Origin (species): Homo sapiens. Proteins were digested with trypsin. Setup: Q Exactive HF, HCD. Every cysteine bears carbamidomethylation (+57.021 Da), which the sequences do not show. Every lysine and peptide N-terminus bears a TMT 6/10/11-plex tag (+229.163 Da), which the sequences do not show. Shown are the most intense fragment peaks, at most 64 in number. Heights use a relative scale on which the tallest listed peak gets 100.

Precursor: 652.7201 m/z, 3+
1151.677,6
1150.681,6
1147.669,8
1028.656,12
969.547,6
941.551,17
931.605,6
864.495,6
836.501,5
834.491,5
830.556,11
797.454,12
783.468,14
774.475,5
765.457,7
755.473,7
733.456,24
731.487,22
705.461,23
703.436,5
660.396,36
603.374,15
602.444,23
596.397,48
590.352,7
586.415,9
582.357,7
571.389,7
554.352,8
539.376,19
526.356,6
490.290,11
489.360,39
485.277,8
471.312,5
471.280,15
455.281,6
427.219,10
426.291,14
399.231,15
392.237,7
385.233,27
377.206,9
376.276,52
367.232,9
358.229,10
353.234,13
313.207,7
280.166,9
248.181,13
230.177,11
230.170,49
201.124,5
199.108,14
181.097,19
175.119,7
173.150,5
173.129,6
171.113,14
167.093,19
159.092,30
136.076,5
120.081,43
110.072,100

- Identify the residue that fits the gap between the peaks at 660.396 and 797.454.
  Gap 137.058: histidine (H), residue mass 137.059.

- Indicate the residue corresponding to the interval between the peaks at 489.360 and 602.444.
  Observed difference: 113.084. Matching residue: leucine or isoleucine (L/I). Residue mass: 113.084.

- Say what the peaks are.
  110.072 imm(H), 230.170 tag ion, 376.276 y1, 377.206 b1, 399.231 b5^2, 426.291 b2-CH4SO, 427.219 PTVE internal, 489.360 y2, 490.290 b2, 539.376 b3-CH4SO, 596.397 b4-CH4SO, 602.444 y3, 603.374 b3, 660.396 b4, 731.487 y4, 733.456 b5-CH4SO, 797.454 b5, 830.556 y5, 864.495 b6-CH4SO, 931.605 y6, 1028.656 y7

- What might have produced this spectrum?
  * M[Oxidation]LLGHMPTVELLK - 0.99

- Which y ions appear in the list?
  y1, y2, y3, y4, y5, y6 and y7.

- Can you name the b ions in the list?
  b1, b2, b3, b4 and b5.

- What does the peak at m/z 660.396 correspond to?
  m/z 660.396: b4, the first 4 residues (MLLG), charge 1+.

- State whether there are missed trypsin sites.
  No missed cleavages.